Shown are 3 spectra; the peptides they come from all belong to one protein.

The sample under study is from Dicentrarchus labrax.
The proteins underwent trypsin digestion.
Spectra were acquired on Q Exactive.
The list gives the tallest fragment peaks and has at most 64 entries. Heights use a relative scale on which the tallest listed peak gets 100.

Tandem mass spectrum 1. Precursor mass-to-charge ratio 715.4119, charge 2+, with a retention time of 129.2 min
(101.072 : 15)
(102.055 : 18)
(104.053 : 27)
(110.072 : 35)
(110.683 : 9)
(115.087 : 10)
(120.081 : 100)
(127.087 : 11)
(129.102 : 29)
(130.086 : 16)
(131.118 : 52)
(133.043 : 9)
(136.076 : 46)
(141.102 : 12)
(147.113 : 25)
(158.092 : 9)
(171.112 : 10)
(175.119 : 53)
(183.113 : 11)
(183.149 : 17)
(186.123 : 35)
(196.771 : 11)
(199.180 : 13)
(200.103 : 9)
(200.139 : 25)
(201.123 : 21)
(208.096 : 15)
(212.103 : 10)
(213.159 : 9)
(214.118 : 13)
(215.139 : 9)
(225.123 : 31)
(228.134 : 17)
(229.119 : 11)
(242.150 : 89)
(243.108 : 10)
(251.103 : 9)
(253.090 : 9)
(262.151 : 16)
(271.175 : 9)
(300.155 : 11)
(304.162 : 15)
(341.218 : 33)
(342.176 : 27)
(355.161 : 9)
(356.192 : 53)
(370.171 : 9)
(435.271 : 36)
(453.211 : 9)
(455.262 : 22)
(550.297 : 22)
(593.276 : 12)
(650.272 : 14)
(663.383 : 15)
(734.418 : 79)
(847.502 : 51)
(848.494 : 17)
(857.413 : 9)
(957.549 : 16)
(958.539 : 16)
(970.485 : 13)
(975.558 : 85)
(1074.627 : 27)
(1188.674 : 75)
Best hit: LQNVQIALDFLR
Match confidence: high, 99%
Peak annotations: 175.119 is y1 +R, 435.271 is y3 +FL, 550.297 is y4 +D, 663.383 is y5 +L, 734.418 is y6 +A, 847.502 is y7 +I, 975.558 is y8 +Q, 1074.627 is y9 +V, 1188.674 is y10 +N, 242.150 is b2 +LQ, 356.192 is b3 +N, 455.262 is b4 +V, 158.092 is y1-NH3, 271.175 is y2-NH3, 957.549 is y8-H2O, 958.539 is y8-NH3, 225.123 is b2-NH3, 186.123 is int. NV-CO, 200.139 is int. VQ-CO, 201.123 is int. LD-CO, 214.118 is int. NV, 228.134 is int. VQ, 229.119 is int. LD, 243.108 is int. QN, 300.155 is int. ALD, 341.218 is int. VQI, 342.176 is int. QNV, 101.072 is immonium Q, 120.081 is immonium F

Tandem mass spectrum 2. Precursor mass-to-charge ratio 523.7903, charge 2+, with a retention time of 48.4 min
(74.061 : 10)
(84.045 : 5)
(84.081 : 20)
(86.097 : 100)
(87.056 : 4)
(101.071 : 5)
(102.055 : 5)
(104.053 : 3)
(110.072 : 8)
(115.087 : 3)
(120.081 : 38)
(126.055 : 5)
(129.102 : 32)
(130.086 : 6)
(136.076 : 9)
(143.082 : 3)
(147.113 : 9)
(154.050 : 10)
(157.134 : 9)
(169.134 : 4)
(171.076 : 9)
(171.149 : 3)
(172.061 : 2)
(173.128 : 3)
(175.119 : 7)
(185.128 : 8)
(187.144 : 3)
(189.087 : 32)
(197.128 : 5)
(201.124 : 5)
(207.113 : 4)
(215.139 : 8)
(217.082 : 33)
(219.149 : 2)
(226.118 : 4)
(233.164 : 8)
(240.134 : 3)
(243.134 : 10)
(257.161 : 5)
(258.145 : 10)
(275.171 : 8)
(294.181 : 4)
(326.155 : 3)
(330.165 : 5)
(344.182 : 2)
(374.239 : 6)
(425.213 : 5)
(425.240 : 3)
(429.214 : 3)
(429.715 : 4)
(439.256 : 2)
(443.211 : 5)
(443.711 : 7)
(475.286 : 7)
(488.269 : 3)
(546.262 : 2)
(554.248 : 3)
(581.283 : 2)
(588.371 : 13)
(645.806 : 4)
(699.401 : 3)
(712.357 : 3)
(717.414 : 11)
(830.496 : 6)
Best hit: SELELTVQK
Match confidence: high, 99%
Peak annotations: 147.113 is y1 +K, 275.171 is y2 +Q, 374.239 is y3 +V, 475.286 is y4 +T, 588.371 is y5 +L, 717.414 is y6 +E, 830.496 is y7 +L, 217.082 is b2 +SE, 330.165 is b3 +L, 129.102 is y1-H2O, 130.086 is y1-NH3, 257.161 is y2-H2O, 258.145 is y2-NH3, 699.401 is y6-H2O, 189.087 is a2, 173.128 is int. TV-CO, 187.144 is int. LT-CO, 197.128 is int. LT-H2O, 201.124 is int. TV, 215.139 is int. LT, 243.134 is int. EL, 344.182 is int. ELT, 74.061 is immonium T, 84.045 is immonium E-H2O, 84.081 is immonium K-NH3, 86.097 is immonium L/I, 101.071 is immonium Q, 102.055 is immonium E

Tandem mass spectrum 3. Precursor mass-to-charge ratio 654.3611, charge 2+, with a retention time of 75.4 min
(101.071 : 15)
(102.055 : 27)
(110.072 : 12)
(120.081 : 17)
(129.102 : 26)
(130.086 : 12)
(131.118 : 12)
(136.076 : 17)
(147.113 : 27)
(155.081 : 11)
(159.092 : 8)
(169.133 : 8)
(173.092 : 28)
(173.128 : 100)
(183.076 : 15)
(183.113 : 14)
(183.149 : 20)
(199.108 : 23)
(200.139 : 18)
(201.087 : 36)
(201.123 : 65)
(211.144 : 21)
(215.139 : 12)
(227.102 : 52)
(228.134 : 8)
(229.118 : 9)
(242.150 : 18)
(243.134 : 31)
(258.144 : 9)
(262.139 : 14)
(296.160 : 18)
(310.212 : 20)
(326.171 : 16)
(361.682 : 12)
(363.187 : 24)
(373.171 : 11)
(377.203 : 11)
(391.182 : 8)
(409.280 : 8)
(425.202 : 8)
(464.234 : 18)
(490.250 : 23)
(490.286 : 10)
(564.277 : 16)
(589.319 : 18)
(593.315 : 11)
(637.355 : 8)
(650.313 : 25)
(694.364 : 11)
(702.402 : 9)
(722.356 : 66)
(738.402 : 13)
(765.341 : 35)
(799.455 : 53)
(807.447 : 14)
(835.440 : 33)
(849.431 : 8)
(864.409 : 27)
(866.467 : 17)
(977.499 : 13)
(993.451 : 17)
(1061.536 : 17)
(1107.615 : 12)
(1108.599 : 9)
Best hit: TVLQQTFLTEK
Match confidence: high, 99%
Peak annotations: 147.113 is y1 +K, 377.203 is y3 +TE, 490.286 is y4 +L, 637.355 is y5 +F, 738.402 is y6 +T, 866.467 is y7 +Q, 201.123 is b2 +TV, 129.102 is y1-H2O, 130.086 is y1-NH3, 258.144 is y2-H2O, 849.431 is y7-NH3, 977.499 is y8-NH3, 183.113 is b2-H2O, 173.128 is a2, 101.071 is immonium Q, 102.055 is immonium E, 120.081 is immonium F
Probable co-eluting peptide: GHRIEEIPEVPLVVEDK/3 at m/z 653.69, with 262.139 is y2, 391.182 is y3, 490.250 is y4, 589.319 is y5, 593.315 is b5, 702.402 is y6, 722.356 is b6, 799.455 is y7, 835.440 is b7, 1061.536 is b9

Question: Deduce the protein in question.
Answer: Plectin b (plecb, A0A8C4DZ82).